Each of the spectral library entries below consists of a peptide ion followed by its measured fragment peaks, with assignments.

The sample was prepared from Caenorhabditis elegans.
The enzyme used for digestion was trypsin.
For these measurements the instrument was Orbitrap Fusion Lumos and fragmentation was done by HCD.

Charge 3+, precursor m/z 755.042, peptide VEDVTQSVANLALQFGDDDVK
159.09 : 131
167.08 : 89
187.11 : 113
201.12 : 199 = a2+
227.14 : 101
229.12 : 208 = b2+
230.11 : 91
238.12 : 164
242.15 : 115
246.18 : 166 = y2+
256.13 : 308
325.15 : 111
327.20 : 343
344.15 : 330 = b3+
355.20 : 762
361.21 : 94 = y3+
371.17 : 122
401.18 : 90
415.22 : 110
424.22 : 414
443.22 : 98 = b4+
452.22 : 152
454.27 : 403
467.18 : 149
470.23 : 132
496.26 : 148
500.25 : 123
523.29 : 295
523.72 : 107
539.23 : 156
541.28 : 168
544.27 : 93 = b5+
550.18 : 134
551.28 : 255
557.24 : 102
569.30 : 999
579.30 : 114
591.26 : 99 = y5+
628.32 : 151
638.30 : 190
648.29 : 435 = y6+
656.31 : 493
660.40 : 92
672.32 : 86 = b6+
710.36 : 120
711.39 : 245
727.38 : 485
737.36 : 169
741.35 : 135 = b7-H2O+
788.46 : 94
795.35 : 745 = y7+
905.40 : 101 = y8-H2O+
906.39 : 411 = y8-NH3+
923.42 : 320 = y8+
924.41 : 140
929.47 : 111 = b9+
951.37 : 102
1005.49 : 98
1036.50 : 508 = y9+
1043.50 : 167 = b10+
1064.44 : 99
1101.62 : 169
1107.53 : 386 = y10+
1405.69 : 94 = y13+
Confidence: high